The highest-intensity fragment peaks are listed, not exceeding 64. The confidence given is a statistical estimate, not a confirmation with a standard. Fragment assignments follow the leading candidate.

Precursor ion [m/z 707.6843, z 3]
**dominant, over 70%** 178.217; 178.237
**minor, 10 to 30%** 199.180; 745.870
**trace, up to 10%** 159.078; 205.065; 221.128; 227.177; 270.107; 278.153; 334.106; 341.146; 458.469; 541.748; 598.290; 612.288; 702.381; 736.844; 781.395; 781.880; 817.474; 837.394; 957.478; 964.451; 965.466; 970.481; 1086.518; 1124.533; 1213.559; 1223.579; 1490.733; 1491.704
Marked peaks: {"y2": 278.153, "y8": 957.478, "y9": 1086.518, "y10": 1223.579, "y10++": 612.288, "y13": 1490.733, "y13++": 745.870, "y14++": 781.395, "b2": 227.177, "y15-NH3++": 837.394, "a2": 199.180, "internal GM(+15.99)E": 334.106}
Peptide: LIGM(+15.99)EAPGIHETTYNSIMK
How sure: high, 90%
Chemical formula: C92H149N23O30S2 | Calculated monoisotopic mass: 2120.0282 Da | Precursor mass error: +1.3 ppm | Matched intensity: 26% | Bond coverage: 7 of 18 | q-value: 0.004 | Protein: Actin-7 (ACT7, P53492) | Residues: 268-286 | Taxon: Arabidopsis thaliana | Measured neutral mass: 2120.031 Da | Order taken from the database: G3-E5, P7-I9, T12-I17, M18-K19

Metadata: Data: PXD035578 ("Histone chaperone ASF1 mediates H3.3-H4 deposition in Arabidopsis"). The material is from Arabidopsis thaliana. Recorded for this sample: strain: Col-0; method: IP-MS, 140 min gradient, Orbitrap. Enzyme: trypsin. Precursor fragmentation: HCD.